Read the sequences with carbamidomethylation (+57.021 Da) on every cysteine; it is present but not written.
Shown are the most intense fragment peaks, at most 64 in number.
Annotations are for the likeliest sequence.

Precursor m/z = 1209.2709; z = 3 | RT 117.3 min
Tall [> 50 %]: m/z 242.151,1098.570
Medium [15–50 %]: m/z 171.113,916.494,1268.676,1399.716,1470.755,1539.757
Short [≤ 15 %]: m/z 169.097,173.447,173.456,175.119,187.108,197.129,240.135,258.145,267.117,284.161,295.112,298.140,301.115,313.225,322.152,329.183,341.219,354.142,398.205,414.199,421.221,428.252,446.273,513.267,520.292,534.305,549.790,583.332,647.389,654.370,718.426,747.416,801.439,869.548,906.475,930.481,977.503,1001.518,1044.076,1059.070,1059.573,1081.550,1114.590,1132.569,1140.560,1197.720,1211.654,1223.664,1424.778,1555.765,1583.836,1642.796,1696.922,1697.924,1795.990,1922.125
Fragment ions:
175.12: y1 +R
446.27: y4 +GTL
583.33: y5 +H
654.37: y6 +A
801.44: y7 +F
930.48: y8 +E
1001.52: y9 +A
1098.57: y10 +P
549.79: y10(2+)
171.11: b2 +GI
242.15: b3 +A
341.22: b4 +V
428.25: b5 +S
1081.55: y10-17
313.23: a4
169.10: PA internal
187.11: VS internal
197.13: VP internal
240.14: AVS-18 internal
258.15: AVS internal
298.14: PAE internal
322.15: PSH internal
329.18: SLQ internal
421.22: PSHV internal
534.31: PSHVL internal
647.39: PSHVLL internal
Likeliest peptide: GIAVSSGSACSSDSLQPSHVLLAM(ox)GVPAEFAHGTLR
Conf.: high
Modifications: oxidation on M24; Molecular formula: C154H249N45O52S2; Intensity explained: 53%; Bonds covered: 12 of 35; Protein match: Cysteine desulfurase (nifS, A0A323TWM1); Residues whose order the peaks leave open: G1-I2, S6-V26, G33-L35

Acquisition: The material is from Fusobacterium nucleatum subsp. nucleatum ATCC 23726. The sample: strain: ATCC 23726; material: cells; genome: NZ_CP028109.1. The peptides come from proteins digested with trypsin. The measurements used Orbitrap Fusion as the mass spectrometer and HCD for fragmentation.